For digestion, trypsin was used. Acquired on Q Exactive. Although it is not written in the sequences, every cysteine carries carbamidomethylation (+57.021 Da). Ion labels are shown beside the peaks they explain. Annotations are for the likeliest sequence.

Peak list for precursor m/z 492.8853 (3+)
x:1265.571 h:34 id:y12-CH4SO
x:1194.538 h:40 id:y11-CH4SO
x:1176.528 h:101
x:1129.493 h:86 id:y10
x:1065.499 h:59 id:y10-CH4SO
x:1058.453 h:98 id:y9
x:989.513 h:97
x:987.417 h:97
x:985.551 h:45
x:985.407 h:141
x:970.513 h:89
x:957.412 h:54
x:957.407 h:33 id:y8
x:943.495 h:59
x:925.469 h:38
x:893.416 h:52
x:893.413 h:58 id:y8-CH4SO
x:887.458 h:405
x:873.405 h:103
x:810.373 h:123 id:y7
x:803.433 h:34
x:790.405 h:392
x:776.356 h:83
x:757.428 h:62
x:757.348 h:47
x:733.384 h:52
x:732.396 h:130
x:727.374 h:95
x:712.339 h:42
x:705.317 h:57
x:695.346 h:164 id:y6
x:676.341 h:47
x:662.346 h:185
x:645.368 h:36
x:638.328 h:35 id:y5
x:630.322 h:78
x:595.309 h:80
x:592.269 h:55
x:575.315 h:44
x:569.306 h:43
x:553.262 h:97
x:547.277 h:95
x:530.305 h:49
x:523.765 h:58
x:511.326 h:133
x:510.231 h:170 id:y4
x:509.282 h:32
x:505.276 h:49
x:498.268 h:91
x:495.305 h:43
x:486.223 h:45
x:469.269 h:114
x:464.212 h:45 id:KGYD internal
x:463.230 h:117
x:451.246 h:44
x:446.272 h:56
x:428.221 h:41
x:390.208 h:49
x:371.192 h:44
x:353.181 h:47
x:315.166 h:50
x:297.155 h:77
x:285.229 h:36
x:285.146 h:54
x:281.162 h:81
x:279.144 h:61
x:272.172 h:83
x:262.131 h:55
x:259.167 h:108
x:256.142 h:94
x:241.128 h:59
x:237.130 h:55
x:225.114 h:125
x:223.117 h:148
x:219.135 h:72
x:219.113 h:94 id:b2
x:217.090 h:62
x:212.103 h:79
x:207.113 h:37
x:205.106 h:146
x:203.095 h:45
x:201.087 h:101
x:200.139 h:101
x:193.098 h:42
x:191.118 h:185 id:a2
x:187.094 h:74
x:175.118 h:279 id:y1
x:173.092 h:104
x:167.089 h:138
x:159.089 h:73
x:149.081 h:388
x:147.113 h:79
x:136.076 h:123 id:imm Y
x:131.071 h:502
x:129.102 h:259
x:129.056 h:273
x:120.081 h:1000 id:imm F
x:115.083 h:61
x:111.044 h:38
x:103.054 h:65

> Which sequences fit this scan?
FAEATM[+15.9949]DGKGYDR, probability 0.99